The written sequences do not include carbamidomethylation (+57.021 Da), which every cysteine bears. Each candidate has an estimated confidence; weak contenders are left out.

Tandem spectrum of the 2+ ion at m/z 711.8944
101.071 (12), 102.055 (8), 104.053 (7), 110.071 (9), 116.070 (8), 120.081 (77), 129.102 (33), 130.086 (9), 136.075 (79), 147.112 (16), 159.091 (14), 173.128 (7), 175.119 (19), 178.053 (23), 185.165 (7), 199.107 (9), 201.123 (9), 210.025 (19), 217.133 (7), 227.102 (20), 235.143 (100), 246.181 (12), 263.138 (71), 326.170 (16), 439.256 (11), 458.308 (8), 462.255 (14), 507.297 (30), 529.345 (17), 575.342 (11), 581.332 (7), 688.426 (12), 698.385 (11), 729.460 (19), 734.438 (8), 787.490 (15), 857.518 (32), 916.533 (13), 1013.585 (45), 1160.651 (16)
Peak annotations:
147.112	y1 +K
246.181	y2 +V
462.255	y4 +SE
575.342	y5 +L
688.426	y6 +L
787.490	y7 +V
916.533	y8 +E
1013.585	y9 +P
507.297	y9++
1160.651	y10 +F
263.138	b2 +YV
129.102	y1-H2O
130.086	y1-NH3
235.143	a2
173.128	int(LS-CO)
199.107	int(PE-CO)
201.123	int(LS)
227.102	int(PE)
326.170	int(PEV)
439.256	int(PEVL)
102.055	Imm-E
120.081	Imm-F
136.075	Imm-Y
Proposed peptide: YVFPEVLLSEVK
Match confidence: 0.99
Not ruled out: -
Mods: none
Elemental formula: C69H107N13O19
Precursor mass error: -4.5 ppm
Backbone bonds with an ion: 9 of 11
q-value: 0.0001
Species: Mus musculus
Precursor neutral mass: 1421.774 Da
Stretches of unproven order: Y1-V2, S9-E10

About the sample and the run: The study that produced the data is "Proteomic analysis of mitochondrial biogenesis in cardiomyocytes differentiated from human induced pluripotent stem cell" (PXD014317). Species listed for the study: Homo sapiens and Mus musculus. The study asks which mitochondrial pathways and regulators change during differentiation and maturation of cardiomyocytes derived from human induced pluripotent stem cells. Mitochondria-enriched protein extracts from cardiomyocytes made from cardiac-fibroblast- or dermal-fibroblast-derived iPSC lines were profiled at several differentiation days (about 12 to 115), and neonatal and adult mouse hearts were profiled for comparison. Conditions of this sample: material: heart; time: neonatal (postnatal day 1); extract: mitochondria-enriched protein extract. Protein digestion was performed with trypsin. The instrument used was Q Exactive.